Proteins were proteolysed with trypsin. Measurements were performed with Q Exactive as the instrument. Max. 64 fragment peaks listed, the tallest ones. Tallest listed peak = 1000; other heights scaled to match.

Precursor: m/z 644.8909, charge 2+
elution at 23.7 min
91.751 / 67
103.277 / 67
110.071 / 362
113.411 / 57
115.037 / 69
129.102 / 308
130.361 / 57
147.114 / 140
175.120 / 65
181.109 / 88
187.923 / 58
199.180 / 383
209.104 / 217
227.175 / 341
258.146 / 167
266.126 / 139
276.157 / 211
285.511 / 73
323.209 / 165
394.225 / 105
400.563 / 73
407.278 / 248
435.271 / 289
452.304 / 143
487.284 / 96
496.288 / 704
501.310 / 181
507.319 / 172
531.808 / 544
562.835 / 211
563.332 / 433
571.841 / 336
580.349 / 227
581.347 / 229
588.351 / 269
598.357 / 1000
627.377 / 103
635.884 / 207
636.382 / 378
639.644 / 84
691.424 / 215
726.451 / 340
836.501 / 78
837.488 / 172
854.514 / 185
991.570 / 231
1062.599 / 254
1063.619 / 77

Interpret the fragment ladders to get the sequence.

From precursor m/z 644.8909 and charge 2+, the neutral mass comes to 1287.767 Da.

From the C-terminus, the y series, with water plus one proton (19.018) as its origin:
y1 147.114: +128.096 = K
y2 276.157: +129.043 = E
y4 501.310: +225.153 = a gap (could be K + P, in either order)
y5 598.357: +97.047 = P
y6 726.451: +128.094 = K
y7 854.514: +128.063 = Q
y8 991.570: +137.056 = H
y9 1062.599: +71.029 = A
Going from the last y ion to the whole peptide (MH+): 226.18 = possibly L/I + L/I

b series, read from the N-terminus, starting from a proton (1.007):
b2 227.175: +226.168 = possibly L/I + L/I
b4 435.271: +208.096 = a gap (could be A + H, in either order)
b5 563.332: +128.061 = Q
b6 691.424: +128.092 = K

These steps get as far as (226.168 Da)AHQKP(225.153 Da)EK, leaving the gaps open.

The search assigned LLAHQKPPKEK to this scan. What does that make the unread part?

Gap 226.168 -> LL (226.168)
Gap 225.153 -> PK (225.148)
Whole peptide: calculated 1287.766 Da, measured 1287.767.

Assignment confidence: very high, 99%
Annotation: y5 = 598.357; y8++ = 496.288; y9++ = 531.808; b5 = 563.332; a2 = 199.180; parent-NH3++ = 636.382; imm H = 110.071; b2 = 227.175; y6 = 726.451; b10++ = 571.841; y1-H2O = 129.102; b4 = 435.271; y10++ = 588.351; y9 = 1062.599; a4 = 407.278; y8 = 991.570; y5-H2O = 580.349; internal AH = 209.104; b6 = 691.424; b10-H2O++ = 562.835; y2 = 276.157; parent-H2O++ = 635.884; y7 = 854.514; y4 = 501.310; b9++ = 507.319; y7-NH3 = 837.488; y2-H2O = 258.146; internal KPP = 323.209; y1 = 147.114; internal HQ = 266.126; y8-H2O++ = 487.284; internal AH-CO = 181.109; y7-H2O = 836.501